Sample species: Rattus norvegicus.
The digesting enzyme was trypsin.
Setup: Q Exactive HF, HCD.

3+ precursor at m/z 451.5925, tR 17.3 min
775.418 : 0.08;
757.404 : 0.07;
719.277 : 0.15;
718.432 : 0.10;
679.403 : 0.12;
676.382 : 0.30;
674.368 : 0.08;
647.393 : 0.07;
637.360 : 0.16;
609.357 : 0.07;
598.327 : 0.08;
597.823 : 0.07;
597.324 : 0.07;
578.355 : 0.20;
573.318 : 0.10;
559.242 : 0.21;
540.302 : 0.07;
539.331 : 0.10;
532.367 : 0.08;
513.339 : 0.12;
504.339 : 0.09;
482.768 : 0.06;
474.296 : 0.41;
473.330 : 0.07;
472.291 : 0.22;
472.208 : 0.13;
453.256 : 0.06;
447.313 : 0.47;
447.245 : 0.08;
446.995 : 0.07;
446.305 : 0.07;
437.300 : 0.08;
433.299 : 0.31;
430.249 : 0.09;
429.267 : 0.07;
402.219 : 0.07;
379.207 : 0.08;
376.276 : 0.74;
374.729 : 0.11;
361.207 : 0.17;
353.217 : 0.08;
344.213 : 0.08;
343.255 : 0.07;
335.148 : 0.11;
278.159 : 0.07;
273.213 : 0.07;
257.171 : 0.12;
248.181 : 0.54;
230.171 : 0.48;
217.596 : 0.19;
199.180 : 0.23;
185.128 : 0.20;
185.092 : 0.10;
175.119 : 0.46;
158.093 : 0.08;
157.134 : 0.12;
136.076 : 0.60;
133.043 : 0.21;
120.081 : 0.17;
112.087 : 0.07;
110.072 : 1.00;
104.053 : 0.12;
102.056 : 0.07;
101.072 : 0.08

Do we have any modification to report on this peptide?
Yes, the peptide is modified: a TMT 6/10/11-plex tag on the N-terminus and a TMT 6/10/11-plex tag on K8.

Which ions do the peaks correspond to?
101.072 imm Q, 104.053 imm M, 230.171 tag ion, 344.213 b1, 376.276 y1, 447.313 y2, 573.318 b3, 578.355 y3, 674.368 b4, 679.403 y4, 757.404 b5-18, 775.418 b5

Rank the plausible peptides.
[TMT6plex]-NQTTTMAK[TMT6plex], very strong, 99%
Probable second peptide in the scan: [TMT6plex]-MIYC[Carbamidomethyl]SHC[Carbamidomethyl]R (3+, m/z 452.54): 175.119 y1, 335.148 y2, 472.208 y3, 474.296 b2, 559.242 y4, 637.360 b3, 719.277 y5